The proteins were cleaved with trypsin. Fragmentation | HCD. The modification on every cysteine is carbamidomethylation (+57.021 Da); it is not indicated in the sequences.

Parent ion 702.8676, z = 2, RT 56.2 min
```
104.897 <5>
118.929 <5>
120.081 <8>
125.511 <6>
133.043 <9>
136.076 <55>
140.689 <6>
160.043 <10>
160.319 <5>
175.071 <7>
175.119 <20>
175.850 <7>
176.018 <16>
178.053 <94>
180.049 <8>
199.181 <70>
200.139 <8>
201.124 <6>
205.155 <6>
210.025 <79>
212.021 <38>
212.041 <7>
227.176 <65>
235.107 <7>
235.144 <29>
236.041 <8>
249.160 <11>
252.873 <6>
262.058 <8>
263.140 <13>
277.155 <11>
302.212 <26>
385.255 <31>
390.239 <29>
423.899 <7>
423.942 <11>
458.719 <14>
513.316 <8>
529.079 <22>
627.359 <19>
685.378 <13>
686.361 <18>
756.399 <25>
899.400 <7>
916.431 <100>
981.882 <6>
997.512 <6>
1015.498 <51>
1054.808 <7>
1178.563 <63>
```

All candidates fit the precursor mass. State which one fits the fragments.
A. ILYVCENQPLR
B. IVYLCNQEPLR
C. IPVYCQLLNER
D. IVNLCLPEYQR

A, ILYVCENQPLR. Matching b and y ions: 11 for A, 5 for B, 1 for C and 1 for D.

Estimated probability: 0.99
Assigned peaks: {"175.119": "y1+", "385.255": "y3+", "513.316": "y4+", "627.359": "y5+", "756.399": "y6+", "916.431": "y7+", "458.719": "y7++", "1015.498": "y8+", "1178.563": "y9+", "227.176": "b2+", "390.239": "b3+", "899.400": "y7-NH3+", "199.181": "a2+", "235.144": "YV-CO internal", "249.160": "LY-CO internal", "263.140": "YV internal", "277.155": "LY internal", "133.043": "Imm-C(cam)", "136.076": "Imm-Y"}